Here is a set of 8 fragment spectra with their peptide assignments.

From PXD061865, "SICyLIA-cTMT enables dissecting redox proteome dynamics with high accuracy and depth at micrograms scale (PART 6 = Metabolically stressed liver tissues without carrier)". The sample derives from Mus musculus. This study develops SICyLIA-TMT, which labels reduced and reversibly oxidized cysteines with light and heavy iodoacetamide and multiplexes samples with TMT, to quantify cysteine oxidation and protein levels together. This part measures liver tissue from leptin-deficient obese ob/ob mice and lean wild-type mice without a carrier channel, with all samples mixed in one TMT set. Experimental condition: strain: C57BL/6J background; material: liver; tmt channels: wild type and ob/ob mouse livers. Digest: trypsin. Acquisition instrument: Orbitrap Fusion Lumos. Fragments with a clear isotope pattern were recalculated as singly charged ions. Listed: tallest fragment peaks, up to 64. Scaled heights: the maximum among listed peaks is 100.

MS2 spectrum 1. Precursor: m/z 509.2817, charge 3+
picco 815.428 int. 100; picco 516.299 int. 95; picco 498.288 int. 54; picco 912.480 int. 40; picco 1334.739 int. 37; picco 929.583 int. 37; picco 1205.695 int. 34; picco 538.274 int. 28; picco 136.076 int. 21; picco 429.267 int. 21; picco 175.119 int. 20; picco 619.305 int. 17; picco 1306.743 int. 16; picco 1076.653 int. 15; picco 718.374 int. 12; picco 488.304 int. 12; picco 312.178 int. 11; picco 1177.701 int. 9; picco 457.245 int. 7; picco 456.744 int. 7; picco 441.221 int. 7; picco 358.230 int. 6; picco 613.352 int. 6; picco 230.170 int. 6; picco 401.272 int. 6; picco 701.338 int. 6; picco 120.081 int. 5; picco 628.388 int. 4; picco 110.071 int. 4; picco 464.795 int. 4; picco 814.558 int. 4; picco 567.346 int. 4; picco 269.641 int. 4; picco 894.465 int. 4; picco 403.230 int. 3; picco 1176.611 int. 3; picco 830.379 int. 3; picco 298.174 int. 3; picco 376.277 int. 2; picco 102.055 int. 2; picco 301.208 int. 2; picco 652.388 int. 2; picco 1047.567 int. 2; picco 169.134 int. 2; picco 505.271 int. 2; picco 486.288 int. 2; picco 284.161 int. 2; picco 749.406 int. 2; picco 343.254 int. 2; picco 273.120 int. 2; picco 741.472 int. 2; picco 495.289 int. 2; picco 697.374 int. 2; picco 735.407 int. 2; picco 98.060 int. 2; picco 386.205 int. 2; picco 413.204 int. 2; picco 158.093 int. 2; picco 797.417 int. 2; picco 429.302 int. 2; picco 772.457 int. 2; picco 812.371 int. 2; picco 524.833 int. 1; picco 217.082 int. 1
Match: [TMT6plex]-AGASPPPVSELDR as its M+1 isotope [high]
PTMs: a TMT 6/10/11-plex tag on the N-terminus
Bond coverage: 10 of 12
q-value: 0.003
Labelled peaks: 815.428 [y7+] | 516.299 [b4+] | 498.288 [b4-H2O+] | 912.480 [y8+] | 429.267 [b3+] | 175.119 [y1+] | 619.305 [y5+] | 718.374 [y6+] | 488.304 [a4+] | 457.245 [y8++ isotope] | 456.744 [y8++] | 358.230 [b2+] | 613.352 [b5+] | 230.170 [cleaved tag] | 401.272 [a3+] | 894.465 [y8-H2O+] | 403.230 [y3+] | 102.055 [imm. E] | 301.208 [b1+] | 505.271 [y9++] | 284.161 [int. PVS] | 273.120 [y2-NH3+] | 386.205 [y3-NH3+] | 413.204 [int. PVSE] | 158.093 [y1-NH3+] | 797.417 [y7-H2O+] | 217.082 [int. SE]

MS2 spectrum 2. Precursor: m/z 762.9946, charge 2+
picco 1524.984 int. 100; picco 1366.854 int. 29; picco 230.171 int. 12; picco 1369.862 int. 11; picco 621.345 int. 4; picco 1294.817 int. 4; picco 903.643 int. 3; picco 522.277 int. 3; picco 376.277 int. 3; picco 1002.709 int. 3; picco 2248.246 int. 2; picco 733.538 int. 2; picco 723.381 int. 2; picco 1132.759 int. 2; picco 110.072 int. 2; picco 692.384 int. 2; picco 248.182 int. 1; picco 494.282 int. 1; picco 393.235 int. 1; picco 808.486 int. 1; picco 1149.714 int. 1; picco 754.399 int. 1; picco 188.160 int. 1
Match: [TMT6plex]-YEVAVK[TMT6plex]K[TMT6plex] as its M+1 isotope [fairly high]
PTMs: a TMT 6/10/11-plex tag on the N-terminus, a TMT 6/10/11-plex tag on K6 and a TMT 6/10/11-plex tag on K7
Bond coverage: 6 of 6
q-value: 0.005
Labelled peaks: 230.171 [cleaved tag] | 621.345 [b3+] | 903.643 [y4+] | 522.277 [b2+] | 376.277 [y1+] | 1002.709 [y5+] | 733.538 [y2+] | 692.384 [b4+] | 494.282 [a2+] | 393.235 [b1+]

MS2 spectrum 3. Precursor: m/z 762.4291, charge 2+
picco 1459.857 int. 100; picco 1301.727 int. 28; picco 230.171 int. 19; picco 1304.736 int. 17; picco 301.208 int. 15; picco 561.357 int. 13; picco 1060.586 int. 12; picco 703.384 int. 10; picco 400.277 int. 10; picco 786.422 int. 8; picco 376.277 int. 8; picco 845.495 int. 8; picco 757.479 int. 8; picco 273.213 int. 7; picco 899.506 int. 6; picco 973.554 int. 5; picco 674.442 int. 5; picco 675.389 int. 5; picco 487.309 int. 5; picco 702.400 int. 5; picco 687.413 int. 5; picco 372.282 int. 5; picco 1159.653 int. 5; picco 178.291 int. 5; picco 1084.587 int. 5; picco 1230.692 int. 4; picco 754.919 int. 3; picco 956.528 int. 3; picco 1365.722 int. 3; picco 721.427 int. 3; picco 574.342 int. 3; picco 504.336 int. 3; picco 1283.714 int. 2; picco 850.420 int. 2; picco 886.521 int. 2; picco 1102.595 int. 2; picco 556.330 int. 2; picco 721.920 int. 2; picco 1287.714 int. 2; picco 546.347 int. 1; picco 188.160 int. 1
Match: [TMT6plex]-AVSSQ[Deamidated]M[Oxidation]IGQK[TMT6plex] [high]
PTMs: a TMT 6/10/11-plex tag on the N-terminus, deamidation on Q5, oxidation on M6 and a TMT 6/10/11-plex tag on K10
Error: +0.4 ppm
Bond coverage: 9 of 9
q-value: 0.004
Labelled peaks: 230.171 [cleaved tag] | 301.208 [b1+] | 561.357 [y3+] | 1060.586 [y8-CH4SO+] | 703.384 [b5+] | 400.277 [b2+] | 786.422 [b6-CH4SO+] | 376.277 [y1+] | 757.479 [y5-CH4SO+] | 273.213 [a1+] | 899.506 [b7-CH4SO+] | 973.554 [y7-CH4SO+] | 674.442 [y4+] | 675.389 [a5+] | 487.309 [b3+] | 372.282 [a2+] | 1159.653 [y9-CH4SO+] | 1084.587 [b9-CH4SO+] | 956.528 [b8-CH4SO+] | 574.342 [b4+] | 504.336 [y2+] | 850.420 [b6+] | 886.521 [y6-CH4SO+] | 556.330 [b4-H2O+] | 546.347 [a4+]

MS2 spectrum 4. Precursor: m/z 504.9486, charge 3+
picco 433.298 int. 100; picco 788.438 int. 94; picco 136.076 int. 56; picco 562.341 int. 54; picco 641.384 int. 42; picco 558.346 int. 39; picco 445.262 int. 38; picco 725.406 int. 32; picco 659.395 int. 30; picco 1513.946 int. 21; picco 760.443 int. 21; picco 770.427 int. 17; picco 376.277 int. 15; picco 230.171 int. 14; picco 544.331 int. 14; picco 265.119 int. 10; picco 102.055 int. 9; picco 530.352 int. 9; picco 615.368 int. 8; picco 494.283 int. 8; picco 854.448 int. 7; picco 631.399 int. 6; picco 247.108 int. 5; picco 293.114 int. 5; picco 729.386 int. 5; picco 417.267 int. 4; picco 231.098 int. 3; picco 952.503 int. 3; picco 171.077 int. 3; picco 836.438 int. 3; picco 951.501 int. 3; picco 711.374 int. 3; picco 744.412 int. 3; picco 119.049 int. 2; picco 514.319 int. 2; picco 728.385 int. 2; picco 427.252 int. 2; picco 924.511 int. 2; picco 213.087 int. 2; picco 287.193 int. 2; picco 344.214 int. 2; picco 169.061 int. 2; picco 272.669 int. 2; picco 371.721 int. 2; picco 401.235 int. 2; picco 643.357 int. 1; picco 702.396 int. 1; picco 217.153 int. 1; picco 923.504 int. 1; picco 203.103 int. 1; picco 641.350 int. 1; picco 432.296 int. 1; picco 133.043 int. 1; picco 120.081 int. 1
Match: [TMT6plex]-GGTLTQ[Deamidated]YEGK[TMT6plex] [high]
PTMs: a TMT 6/10/11-plex tag on the N-terminus, deamidation on Q6 and a TMT 6/10/11-plex tag on K10
Error: +0.2 ppm
Bond coverage: 9 of 9
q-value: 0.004
Labelled peaks: 433.298 [y2+] | 788.438 [b6+] | 136.076 [imm. Y] | 562.341 [y3+] | 641.384 [b5-H2O+] | 558.346 [b4+] | 445.262 [b3+] | 725.406 [y4+] | 659.395 [b5+] | 760.443 [a6+] | 770.427 [b6-H2O+] | 376.277 [y1+] | 230.171 [cleaved tag] | 544.331 [y3-H2O+] | 265.119 [int. Q[Deamidated]Y-CO] | 102.055 [imm. E] | 530.352 [a4+] | 854.448 [y5+] | 631.399 [a5+] | 293.114 [int. Q[Deamidated]Y] | 417.267 [a3+] | 231.098 [int. TQ[Deamidated]] | 952.503 [b7+ isotope] | 836.438 [y5-H2O+] | 951.501 [b7+] | 427.252 [b3-H2O+] | 213.087 [int. TQ[Deamidated]-H2O] | 287.193 [b1+] | 344.214 [b2+] | 272.669 [y3-H2O++] | 217.153 [y2++] | 923.504 [a7+] | 203.103 [int. TQ[Deamidated]-CO]

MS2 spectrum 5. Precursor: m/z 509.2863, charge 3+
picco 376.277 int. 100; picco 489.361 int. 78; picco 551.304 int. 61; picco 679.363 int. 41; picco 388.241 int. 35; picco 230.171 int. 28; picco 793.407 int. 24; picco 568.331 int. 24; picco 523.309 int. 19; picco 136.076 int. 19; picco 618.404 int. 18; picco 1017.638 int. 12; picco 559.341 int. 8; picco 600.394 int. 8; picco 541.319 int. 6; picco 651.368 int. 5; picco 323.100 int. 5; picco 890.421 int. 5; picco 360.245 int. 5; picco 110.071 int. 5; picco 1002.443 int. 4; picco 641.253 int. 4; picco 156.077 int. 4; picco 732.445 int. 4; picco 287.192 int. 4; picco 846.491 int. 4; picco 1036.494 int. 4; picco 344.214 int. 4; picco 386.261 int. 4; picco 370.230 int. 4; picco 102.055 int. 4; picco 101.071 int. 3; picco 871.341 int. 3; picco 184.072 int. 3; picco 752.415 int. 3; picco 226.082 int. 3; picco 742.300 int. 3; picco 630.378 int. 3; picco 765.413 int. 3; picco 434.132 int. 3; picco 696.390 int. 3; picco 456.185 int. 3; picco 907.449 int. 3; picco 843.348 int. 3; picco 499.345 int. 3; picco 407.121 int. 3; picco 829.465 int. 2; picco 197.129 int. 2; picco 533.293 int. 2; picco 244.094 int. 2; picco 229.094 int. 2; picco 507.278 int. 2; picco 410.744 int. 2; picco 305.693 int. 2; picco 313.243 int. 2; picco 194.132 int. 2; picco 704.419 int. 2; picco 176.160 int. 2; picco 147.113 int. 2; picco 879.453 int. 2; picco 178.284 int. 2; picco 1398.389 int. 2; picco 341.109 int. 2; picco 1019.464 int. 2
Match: [TMT6plex]-GTYQNNELK[TMT6plex] as its M+1 isotope [high]
PTMs: a TMT 6/10/11-plex tag on the N-terminus and a TMT 6/10/11-plex tag on K9
Bond coverage: 8 of 8
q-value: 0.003
Labelled peaks: 376.277 [y1+] | 489.361 [y2+] | 551.304 [b3+] | 679.363 [b4+] | 388.241 [b2+] | 230.171 [cleaved tag] | 793.407 [b5+] | 523.309 [a3+] | 136.076 [imm. Y] | 618.404 [y3+] | 600.394 [y3-H2O+] | 651.368 [a4+] | 890.421 [b6-NH3+] | 360.245 [a2+] | 732.445 [y4+] | 287.192 [b1+] | 846.491 [y5+] | 1036.494 [b7+] | 370.230 [b2-H2O+] | 102.055 [imm. E] | 101.071 [imm. Q] | 226.082 [int. NE-H2O] | 765.413 [a5+] | 907.449 [b6+] | 829.465 [y5-NH3+] | 533.293 [b3-H2O+] | 244.094 [int. NE] | 229.094 [int. NN] | 879.453 [a6+] | 1019.464 [b7-NH3+]

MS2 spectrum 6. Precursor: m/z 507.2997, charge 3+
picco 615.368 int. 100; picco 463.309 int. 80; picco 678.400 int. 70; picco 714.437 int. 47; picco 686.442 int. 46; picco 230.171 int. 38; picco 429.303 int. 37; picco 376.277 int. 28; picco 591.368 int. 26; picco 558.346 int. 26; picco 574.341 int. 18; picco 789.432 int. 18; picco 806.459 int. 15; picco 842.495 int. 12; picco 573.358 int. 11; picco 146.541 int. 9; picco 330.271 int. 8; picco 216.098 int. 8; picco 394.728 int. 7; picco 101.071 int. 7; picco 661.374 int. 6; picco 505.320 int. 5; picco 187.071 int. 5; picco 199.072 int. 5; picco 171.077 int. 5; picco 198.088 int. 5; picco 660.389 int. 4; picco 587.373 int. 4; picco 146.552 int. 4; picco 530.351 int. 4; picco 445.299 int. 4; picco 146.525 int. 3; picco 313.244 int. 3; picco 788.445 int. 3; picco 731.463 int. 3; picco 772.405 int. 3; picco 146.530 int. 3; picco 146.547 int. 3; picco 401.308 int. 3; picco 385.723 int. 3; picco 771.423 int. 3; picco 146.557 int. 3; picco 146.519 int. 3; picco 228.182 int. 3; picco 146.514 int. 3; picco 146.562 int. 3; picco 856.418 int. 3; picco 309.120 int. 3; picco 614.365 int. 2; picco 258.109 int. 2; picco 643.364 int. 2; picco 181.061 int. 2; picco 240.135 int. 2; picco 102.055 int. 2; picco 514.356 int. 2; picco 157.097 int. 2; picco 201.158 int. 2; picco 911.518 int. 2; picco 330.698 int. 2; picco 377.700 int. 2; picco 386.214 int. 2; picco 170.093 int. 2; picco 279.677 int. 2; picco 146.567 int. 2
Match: K[TMT6plex]AEGVQSQSK[TMT6plex] [high]
PTMs: a TMT 6/10/11-plex tag on K1 and a TMT 6/10/11-plex tag on K10
Error: +0.1 ppm
Bond coverage: 8 of 9
Labelled peaks: 615.368 [b4+] | 463.309 [y2+] | 678.400 [y4+] | 714.437 [b5+] | 686.442 [a5+] | 230.171 [cleaved tag] | 429.303 [b2+] | 376.277 [y1+] | 591.368 [y3+] | 558.346 [b3+] | 574.341 [y3-NH3+] | 789.432 [y5-NH3+] | 806.459 [y5+] | 842.495 [b6+] | 573.358 [y3-H2O+] | 330.271 [a1+] | 216.098 [int. QS] | 394.728 [y5-H2O++] | 101.071 [imm. Q] | 661.374 [y4-NH3+] | 187.071 [int. EG] | 198.088 [int. QS-H2O] | 660.389 [y4-H2O+] | 587.373 [a4+] | 530.351 [a3+] | 445.299 [y2-H2O+] | 788.445 [y5-H2O+] | 401.308 [a2+] | 258.109 [int. AEG] | 102.055 [imm. E] | 157.097 [int. GV] | 911.518 [b7-H2O+] | 330.698 [y4-H2O++] | 279.677 [b3++]

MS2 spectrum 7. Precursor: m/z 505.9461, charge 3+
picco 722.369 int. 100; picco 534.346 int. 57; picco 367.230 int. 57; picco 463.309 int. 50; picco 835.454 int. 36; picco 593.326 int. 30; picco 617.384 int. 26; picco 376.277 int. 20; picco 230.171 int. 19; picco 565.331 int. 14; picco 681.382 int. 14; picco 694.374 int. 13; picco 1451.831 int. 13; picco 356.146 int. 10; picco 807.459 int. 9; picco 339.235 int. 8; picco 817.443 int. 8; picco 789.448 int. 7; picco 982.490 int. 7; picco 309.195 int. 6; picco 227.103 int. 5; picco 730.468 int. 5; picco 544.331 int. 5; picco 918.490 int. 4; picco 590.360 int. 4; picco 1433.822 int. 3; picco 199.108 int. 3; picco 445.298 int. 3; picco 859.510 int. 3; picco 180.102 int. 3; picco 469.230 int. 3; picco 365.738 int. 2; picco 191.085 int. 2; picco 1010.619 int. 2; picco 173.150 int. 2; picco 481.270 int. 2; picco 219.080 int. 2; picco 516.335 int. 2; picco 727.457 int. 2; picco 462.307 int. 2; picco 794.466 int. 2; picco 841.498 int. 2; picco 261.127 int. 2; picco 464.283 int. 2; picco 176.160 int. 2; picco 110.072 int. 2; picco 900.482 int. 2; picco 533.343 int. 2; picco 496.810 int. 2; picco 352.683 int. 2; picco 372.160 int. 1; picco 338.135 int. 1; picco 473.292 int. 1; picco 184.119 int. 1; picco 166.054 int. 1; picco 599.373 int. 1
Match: [TMT6plex]-HPQ[Deamidated]ELM[Oxidation]ASK[TMT6plex] [high]
PTMs: a TMT 6/10/11-plex tag on the N-terminus, deamidation on Q3, oxidation on M6 and a TMT 6/10/11-plex tag on K9
Error: -0.3 ppm
Bond coverage: 8 of 8
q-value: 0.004
Labelled peaks: 722.369 [b4+] | 534.346 [y3+] | 367.230 [b1+] | 463.309 [y2+] | 835.454 [b5+] | 593.326 [b3+] | 617.384 [y4-CH4SO+] | 376.277 [y1+] | 230.171 [cleaved tag] | 565.331 [a3+] | 681.382 [y4+] | 694.374 [a4+] | 356.146 [int. PQ[Deamidated]E] | 807.459 [a5+] | 339.235 [a1+] | 817.443 [b5-H2O+] | 982.490 [b6+] | 227.103 [int. PQ[Deamidated]] | 730.468 [y5-CH4SO+] | 918.490 [b6-CH4SO+] | 199.108 [int. PQ[Deamidated]-CO] | 445.298 [y2-H2O+] | 859.510 [y6-CH4SO+] | 469.230 [int. PQ[Deamidated]EL] | 191.085 [int. M[Oxidation]A-CO] | 219.080 [int. M[Oxidation]A] | 516.335 [y3-H2O+] | 794.466 [y5+] | 261.127 [int. LM[Oxidation]] | 464.283 [b2+] | 110.072 [imm. H] | 352.683 [b4-H2O++] | 338.135 [int. PQ[Deamidated]E-H2O] | 184.119 [b1++]

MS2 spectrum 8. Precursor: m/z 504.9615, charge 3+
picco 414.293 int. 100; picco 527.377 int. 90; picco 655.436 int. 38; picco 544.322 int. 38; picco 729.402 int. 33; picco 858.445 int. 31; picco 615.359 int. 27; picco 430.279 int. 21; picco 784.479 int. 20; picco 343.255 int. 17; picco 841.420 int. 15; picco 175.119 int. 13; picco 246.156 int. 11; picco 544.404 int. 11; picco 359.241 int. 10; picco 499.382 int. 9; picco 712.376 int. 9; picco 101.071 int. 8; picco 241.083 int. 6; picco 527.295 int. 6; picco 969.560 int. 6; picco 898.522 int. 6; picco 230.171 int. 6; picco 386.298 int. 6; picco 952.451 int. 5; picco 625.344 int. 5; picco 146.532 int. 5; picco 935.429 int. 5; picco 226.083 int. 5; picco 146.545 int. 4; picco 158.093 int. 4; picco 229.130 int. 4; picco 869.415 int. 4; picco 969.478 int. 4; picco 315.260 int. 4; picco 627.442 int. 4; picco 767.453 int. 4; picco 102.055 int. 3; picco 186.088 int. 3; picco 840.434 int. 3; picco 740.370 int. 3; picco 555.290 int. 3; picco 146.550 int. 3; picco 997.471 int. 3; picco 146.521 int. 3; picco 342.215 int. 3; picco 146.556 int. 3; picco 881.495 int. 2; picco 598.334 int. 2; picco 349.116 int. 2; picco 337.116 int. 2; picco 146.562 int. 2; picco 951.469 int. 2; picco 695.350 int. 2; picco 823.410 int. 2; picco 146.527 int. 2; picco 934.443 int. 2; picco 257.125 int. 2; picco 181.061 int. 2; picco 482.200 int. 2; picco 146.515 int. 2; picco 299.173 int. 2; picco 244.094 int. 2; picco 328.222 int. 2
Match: [TMT6plex]-LAIQENANALAR [high]
PTMs: a TMT 6/10/11-plex tag on the N-terminus
Error: +0.3 ppm
Bond coverage: 11 of 11
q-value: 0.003
Labelled peaks: 414.293 [b2+] | 527.377 [b3+] | 655.436 [b4+] | 544.322 [y5+] | 729.402 [y7+] | 858.445 [y8+] | 615.359 [y6+] | 430.279 [y4+] | 784.479 [b5+] | 343.255 [b1+] | 841.420 [y8-NH3+] | 175.119 [y1+] | 246.156 [y2+] | 359.241 [y3+] | 499.382 [a3+] | 712.376 [y7-NH3+] | 101.071 [imm. Q] | 527.295 [y5-NH3+] | 969.560 [b7+] | 898.522 [b6+] | 230.171 [cleaved tag] | 386.298 [a2+] | 226.083 [int. EN-H2O] | 158.093 [y1-NH3+] | 229.130 [y2-NH3+] | 969.478 [y9-NH3+] | 315.260 [a1+] | 627.442 [a4+] | 767.453 [b5-NH3+] | 102.055 [imm. E] | 186.088 [int. NA] | 840.434 [y8-H2O+] | 342.215 [y3-NH3+] | 881.495 [b6-NH3+] | 598.334 [y6-NH3+] | 257.125 [int. ANA] | 299.173 [int. NAL] | 244.094 [int. EN]